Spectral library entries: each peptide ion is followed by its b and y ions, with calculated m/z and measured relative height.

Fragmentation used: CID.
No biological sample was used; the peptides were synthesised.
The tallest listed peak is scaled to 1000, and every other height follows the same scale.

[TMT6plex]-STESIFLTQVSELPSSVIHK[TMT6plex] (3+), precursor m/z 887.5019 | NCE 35
<peaks>
376.28  220 y1+
418.25  10 b2+
498.81  180 y7++
513.33  180 y2+
547.29  60 b3+
555.35  60 y8++
619.87  30 y9++
626.42  180 y3+
634.32  50 b4+
663.38  50 y10++
712.92  30 y11++
725.49  60 y4+
747.41  300 b5+
776.95  20 y12++
812.52  50 y5+
827.47  50 y13++
894.48  250 b6+
899.55  60 y6+
957.55  10 y15++
996.60  1000 y7+
1007.56  230 b7+
1057.61  20 y17++
1108.61  130 b8+
1109.69  190 y8+
1236.67  60 b9+
1238.73  60 y9+
1325.76  90 y10+
1335.74  50 b10+
1422.77  20 b11+
1424.83  20 y11+
1551.81  40 b12+
1552.89  30 y12+
1664.89  70 b13+
</peaks>

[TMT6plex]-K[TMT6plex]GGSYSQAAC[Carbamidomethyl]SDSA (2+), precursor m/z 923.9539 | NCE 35
<peaks>
539.18  20 y5+
583.83  130 b7++
587.43  40 b1+
610.21  10 y6+
619.35  130 b8++
644.45  10 b2+
654.87  170 b9++
701.47  10 b3+
734.88  170 b10++
778.40  80 b11++
788.50  30 b4+
835.91  1000 b12++
879.43  140 b13++
896.34  10 y9+
951.57  40 b5+
1038.60  40 b6+
1166.66  80 b7+
1237.69  80 b8+
1308.73  100 b9+
</peaks>

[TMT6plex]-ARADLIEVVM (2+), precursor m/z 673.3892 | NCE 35
<peaks>
249.13  30 y2+
301.21  10 b1+
378.73  30 b5++
435.27  70 b6++
457.31  20 b2+
477.24  20 y4+
499.80  540 b7++
523.29  10 y9++
528.35  20 b3+
549.33  1000 b8++
590.32  150 y5+
598.86  850 b9++
643.37  140 b4+
756.46  20 b5+
869.54  60 b6+
998.58  130 b7+
1097.65  160 b8+
1196.72  20 b9+
</peaks>